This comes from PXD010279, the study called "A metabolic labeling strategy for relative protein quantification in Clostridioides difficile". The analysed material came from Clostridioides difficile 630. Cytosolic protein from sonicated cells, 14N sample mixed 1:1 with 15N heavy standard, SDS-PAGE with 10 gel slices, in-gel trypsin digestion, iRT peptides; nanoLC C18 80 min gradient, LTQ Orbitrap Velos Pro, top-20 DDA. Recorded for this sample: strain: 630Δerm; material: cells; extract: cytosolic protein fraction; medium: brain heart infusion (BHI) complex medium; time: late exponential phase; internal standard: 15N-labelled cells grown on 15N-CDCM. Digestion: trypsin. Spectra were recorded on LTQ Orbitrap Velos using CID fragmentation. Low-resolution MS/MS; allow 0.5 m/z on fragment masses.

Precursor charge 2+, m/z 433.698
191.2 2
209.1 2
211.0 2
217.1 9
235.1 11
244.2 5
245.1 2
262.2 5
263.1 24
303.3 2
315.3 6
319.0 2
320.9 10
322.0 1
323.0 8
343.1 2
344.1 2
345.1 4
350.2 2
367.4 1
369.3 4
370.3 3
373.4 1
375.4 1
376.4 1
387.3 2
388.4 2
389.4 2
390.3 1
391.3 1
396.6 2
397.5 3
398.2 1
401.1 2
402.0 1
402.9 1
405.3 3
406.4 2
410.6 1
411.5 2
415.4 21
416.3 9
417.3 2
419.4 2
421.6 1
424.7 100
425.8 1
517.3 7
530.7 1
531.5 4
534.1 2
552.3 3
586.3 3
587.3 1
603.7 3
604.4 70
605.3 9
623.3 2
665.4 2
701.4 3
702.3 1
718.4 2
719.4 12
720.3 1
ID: FN(+0.98)SSDAPK
Posterior probability: 99%
Alternatives: none found
Formula: C37H55N9O15 | Monoisotopic mass: 865.3818 Da | Explained intensity: 61% | Protein match: Aldehyde-alcohol dehydrogenase (adhE1, Q184F6) | Location: 755-762 | Precursor neutral mass: 865.381 Da | Residues the ladder does not order: S4-D5, P7-K8
Fragment ions:
191.2 2 n/a
209.1 2 n/a
211.0 2 n/a
217.1 9 n/a
235.1 11 a_2
244.2 5 y_2
245.1 2 n/a
262.2 5 n/a
263.1 24 b_2
303.3 2 n/a
315.3 6 y_3
319.0 2 n/a
320.9 10 n/a
322.0 1 n/a
323.0 8 n/a
343.1 2 n/a
344.1 2 n/a
345.1 4 n/a
350.2 2 b_3
367.4 1 n/a
369.3 4 n/a
370.3 3 n/a
373.4 1 n/a
375.4 1 n/a
376.4 1 n/a
387.3 2 n/a
388.4 2 n/a
389.4 2 n/a
390.3 1 n/a
391.3 1 n/a
396.6 2 n/a
397.5 3 n/a
398.2 1 n/a
401.1 2 n/a
402.0 1 n/a
402.9 1 n/a
405.3 3 n/a
406.4 2 n/a
410.6 1 n/a
411.5 2 n/a
415.4 21 n/a
416.3 9 n/a
417.3 2 n/a
419.4 2 n/a
421.6 1 n/a
424.7 100 p-H2O²⁺
425.8 1 n/a
517.3 7 y_5
530.7 1 n/a
531.5 4 n/a
534.1 2 n/a
552.3 3 b_5
586.3 3 y_6-H2O
587.3 1 n/a
603.7 3 n/a
604.4 70 y_6
605.3 9 n/a
623.3 2 n/a
665.4 2 n/a
701.4 3 y_7-H2O
702.3 1 n/a
718.4 2 n/a
719.4 12 y_7
720.3 1 n/a